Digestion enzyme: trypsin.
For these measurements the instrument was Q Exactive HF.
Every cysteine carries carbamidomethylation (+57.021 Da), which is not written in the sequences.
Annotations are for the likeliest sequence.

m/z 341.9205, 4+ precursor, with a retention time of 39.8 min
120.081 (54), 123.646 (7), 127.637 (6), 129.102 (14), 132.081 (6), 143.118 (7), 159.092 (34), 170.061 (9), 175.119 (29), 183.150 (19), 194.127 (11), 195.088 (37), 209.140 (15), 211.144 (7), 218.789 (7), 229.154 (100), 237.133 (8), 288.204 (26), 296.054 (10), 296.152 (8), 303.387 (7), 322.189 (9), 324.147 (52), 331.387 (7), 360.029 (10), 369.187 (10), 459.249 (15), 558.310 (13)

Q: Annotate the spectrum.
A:
ion	m/z
y1	175.119
y2	322.189
y3	459.249
y4	558.310
b3	369.187
b2-NH3	237.133
immonium F	120.081
immonium W	159.092

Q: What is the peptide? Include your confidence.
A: RPDDWHVHFR (99%)